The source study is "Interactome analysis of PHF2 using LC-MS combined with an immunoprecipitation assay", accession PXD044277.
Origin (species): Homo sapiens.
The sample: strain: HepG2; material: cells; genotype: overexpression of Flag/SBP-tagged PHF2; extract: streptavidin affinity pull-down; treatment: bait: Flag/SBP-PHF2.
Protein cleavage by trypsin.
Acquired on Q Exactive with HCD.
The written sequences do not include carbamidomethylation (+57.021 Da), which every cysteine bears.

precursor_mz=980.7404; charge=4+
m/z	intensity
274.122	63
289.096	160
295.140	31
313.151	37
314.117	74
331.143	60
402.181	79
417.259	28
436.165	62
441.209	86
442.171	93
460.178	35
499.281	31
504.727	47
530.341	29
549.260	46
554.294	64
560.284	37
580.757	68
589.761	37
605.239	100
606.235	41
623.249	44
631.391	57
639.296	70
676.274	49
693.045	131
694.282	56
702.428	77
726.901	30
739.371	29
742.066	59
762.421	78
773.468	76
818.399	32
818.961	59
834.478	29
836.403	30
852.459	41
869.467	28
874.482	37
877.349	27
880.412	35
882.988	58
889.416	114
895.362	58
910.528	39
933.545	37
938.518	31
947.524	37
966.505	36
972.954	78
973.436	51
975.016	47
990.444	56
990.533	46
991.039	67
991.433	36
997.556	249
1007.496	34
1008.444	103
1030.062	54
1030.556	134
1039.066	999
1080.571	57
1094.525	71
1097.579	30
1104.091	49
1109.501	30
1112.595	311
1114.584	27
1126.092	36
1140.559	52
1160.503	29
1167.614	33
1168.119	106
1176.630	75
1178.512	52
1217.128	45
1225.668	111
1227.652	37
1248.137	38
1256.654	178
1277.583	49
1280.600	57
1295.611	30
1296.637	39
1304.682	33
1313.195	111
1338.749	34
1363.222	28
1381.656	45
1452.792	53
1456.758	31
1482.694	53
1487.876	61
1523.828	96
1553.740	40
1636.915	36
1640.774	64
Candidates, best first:
1) EMAQYASNITSVLCQFPSQQIANILDSHAATLNRK (99%)
Modified residues: only the fixed ones
Elemental formula: C168H271N49O55S2
Theoretical neutral mass: 3918.9357 Da
Mass error: -0.8 ppm
Protein match: Acetyl-CoA carboxylase 1 (ACACA, Q13085)
Species: Homo sapiens
Observed mass: 3918.932 Da
Stretches of unproven order: E1-Y5, S7-N8, S11-V12, S18-Q19, N33-K35
Fragment annotation: y3+ = 417.26, y4+ = 530.34, y5+ = 631.39, y6+ = 702.43, y7+ = 773.47, y8+ = 910.53, y9+ = 997.56, y9++ = 499.28, y10+ = 1112.60, y11+ = 1225.67, y12+ = 1338.75, y13+ = 1452.79, y13++ = 726.90, y14+ = 1523.83, y14++ = 762.42, y15+ = 1636.92, y15++ = 818.96, y16++ = 882.99, y18++ = 990.53, y19++ = 1039.07, y19+++ = 693.05, y20+++ = 742.07, y21++ = 1176.63, y22++ = 1256.65, y23++ = 1313.20, y26++ = 1456.76, b5+ = 623.25, b6+ = 694.28, b8+ = 895.36, b9+ = 1008.44, b10+ = 1109.50, b12+ = 1295.61, y16-NH3++ = 874.48, y17-NH3++ = 938.52, y19-H2O++ = 1030.06, y19-NH3++ = 1030.56, y20-NH3++ = 1104.09, y21-H2O++ = 1167.61, y21-NH3++ = 1168.12, y22-NH3++ = 1248.14, y23-NH3++ = 1304.68, b3-H2O+ = 314.12, b4-H2O+ = 442.17, b5-H2O+ = 605.24, b6-H2O+ = 676.27, b8-H2O+ = 877.35, b9-H2O+ = 990.44, b9-NH3+ = 991.43, b11-H2O+ = 1178.51, b12-H2O+ = 1277.58, int LC = 274.12, int CQ = 289.10, int PSQ-H2O = 295.14, int PSQ = 313.15, int MAQ = 331.14, int LCQ = 402.18, int CQF = 436.17, int PSQQ = 441.21, int PSQQI = 554.29, y18++ isotope = 991.04